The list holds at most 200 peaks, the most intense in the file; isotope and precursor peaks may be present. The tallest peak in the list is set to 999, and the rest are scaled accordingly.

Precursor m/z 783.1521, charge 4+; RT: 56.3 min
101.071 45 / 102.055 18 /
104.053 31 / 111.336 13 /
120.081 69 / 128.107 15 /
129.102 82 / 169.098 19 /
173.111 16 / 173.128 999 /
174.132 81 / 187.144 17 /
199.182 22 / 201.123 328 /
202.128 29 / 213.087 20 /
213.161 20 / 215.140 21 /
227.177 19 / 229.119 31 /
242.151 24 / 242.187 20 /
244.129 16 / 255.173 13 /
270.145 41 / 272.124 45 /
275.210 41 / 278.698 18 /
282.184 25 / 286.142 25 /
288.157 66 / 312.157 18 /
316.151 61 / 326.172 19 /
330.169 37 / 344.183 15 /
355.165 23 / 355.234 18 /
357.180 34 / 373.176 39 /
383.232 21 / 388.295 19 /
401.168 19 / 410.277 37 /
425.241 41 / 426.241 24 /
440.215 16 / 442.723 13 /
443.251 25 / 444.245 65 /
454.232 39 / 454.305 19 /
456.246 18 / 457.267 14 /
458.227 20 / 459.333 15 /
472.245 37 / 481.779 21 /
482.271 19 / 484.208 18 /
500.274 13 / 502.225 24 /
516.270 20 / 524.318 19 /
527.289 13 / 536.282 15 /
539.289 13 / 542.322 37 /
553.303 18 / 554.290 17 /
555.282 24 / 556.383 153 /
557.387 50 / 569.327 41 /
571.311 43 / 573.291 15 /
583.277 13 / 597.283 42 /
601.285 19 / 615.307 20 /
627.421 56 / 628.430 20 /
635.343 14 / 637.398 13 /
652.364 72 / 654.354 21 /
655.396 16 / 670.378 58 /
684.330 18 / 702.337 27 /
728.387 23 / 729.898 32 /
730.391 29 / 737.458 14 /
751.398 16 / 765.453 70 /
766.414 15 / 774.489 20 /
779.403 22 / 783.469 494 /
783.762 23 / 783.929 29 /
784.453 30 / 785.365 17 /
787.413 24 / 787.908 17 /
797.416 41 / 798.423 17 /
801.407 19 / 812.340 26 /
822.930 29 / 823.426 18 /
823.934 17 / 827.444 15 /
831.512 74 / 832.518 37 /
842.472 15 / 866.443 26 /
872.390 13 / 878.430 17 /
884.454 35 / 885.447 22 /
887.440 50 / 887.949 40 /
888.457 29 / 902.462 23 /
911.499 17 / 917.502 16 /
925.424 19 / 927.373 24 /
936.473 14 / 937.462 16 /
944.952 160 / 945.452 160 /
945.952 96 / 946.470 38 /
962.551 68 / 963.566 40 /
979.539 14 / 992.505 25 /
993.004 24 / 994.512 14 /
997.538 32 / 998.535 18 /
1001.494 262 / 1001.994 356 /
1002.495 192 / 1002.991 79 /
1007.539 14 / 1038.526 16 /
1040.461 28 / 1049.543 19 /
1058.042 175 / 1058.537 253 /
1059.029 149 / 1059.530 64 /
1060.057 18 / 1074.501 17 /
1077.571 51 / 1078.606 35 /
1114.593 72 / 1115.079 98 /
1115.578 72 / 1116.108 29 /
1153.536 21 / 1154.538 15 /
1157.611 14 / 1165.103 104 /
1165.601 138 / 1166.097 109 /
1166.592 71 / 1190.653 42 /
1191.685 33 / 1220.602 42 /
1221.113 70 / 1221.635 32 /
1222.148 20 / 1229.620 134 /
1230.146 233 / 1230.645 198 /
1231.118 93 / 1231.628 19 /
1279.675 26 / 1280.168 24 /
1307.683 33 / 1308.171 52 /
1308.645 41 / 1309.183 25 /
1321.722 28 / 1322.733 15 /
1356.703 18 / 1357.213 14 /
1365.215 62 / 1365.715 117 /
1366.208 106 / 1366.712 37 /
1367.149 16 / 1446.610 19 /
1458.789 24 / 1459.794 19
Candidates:
1. TVSLDGVETLILDEADHMLDMGFAPALKK, 99%
Mods: none
Formula: C138H225N33O45S2
Bonds covered: 25 of 28
Source protein: DEAD-box ATP-dependent RNA helicase RhpA (Amuc_0015, B2UL73)
Measured neutral mass: 3128.579 Da
Fragment assignments: imm. E (102.055), imm. M (104.053), imm. F (120.081), y_1-H2O (129.102), int. AP (169.098), a_2 (173.128), a_2 M+1 (174.132), int. TL-CO (187.144), int. LI-CO (199.182), b_2 (201.123), b_2 M+1 (202.128), int. TL (215.140), int. LI (227.177), int. LD (229.119), int. LK (242.187), b_3-H2O (270.145), int. DGV (272.124), y_2 (275.210), y_5++ (278.698), int. PAL (282.184), int. LDG (286.142), b_3 (288.157), int. VET-H2O (312.157), int. SLD (316.151), int. ETL-H2O (326.172), int. VET (330.169), int. ETL (344.183), int. SLDG (373.176), b_4-H2O (383.232), y_3 (388.295), int. DGVE (401.168), int. PALK (410.277), int. VETL (443.251), int. ETLI (457.267), y_4 (459.333), y_9++ (481.779), b_5 (516.270), y_10++ (539.289), b_6-H2O (555.282), y_5 (556.383), y_5 M+1 (557.387), b_6 (573.291), y_6 (627.421), y_6 M+1 (628.430), y_12-H2O++ (652.364), b_7-H2O (654.354), y_13++ (729.898), y_7 (774.489), y_14++ (787.413), y_14++ M+1 (787.908), b_8 (801.407), y_15++ (822.930), y_15++ M+1 (823.426), y_15++ M+2 (823.934), y_8 (831.512), y_8 M+1 (832.518), y_16-H2O++ (878.430), b_9-H2O (884.454), y_16++ (887.440), y_16++ M+1 (887.949), y_16++ M+2 (888.457), b_9 (902.462), y_17++ (944.952), y_17++ M+1 (945.452), y_17++ M+2 (945.952), y_9 (962.551), y_18-H2O++ (992.505), y_18-H2O++ M+1 (993.004), b_10-H2O (997.538), b_10-H2O M+1 (998.535), y_18++ (1001.494), y_18++ M+1 (1001.994), y_18++ M+2 (1002.495), y_18++ M+3 (1002.991), y_19-NH3++ (1049.543), y_19++ (1058.042), y_19++ M+1 (1058.537), y_10 (1077.571), y_20++ (1114.593), y_21++ (1165.103), y_21++ M+1 (1165.601), y_21++ M+2 (1166.097), y_21++ M+3 (1166.592), y_11 (1190.653), y_22-H2O++ (1220.602), y_22-NH3++ (1221.113), y_22++ (1229.620), y_24++ (1307.683), y_12 (1321.722), y_12 M+1 (1322.733), y_13 (1458.789), y_13 M+1 (1459.794)

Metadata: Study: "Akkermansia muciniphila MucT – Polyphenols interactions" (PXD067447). The analysed material came from Akkermansia muciniphila ATCC BAA-835. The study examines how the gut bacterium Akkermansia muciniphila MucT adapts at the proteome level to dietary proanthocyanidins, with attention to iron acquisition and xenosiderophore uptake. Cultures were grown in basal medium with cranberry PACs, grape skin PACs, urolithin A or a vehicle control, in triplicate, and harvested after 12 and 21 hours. Conditions of this sample: strain: MucT (ATCC BAA-835); material: cells; medium: basal medium; treatment: vehicle control; time: 12 h. The digest was prepared with trypsin. Instrument: Orbitrap Exploris 480, HCD.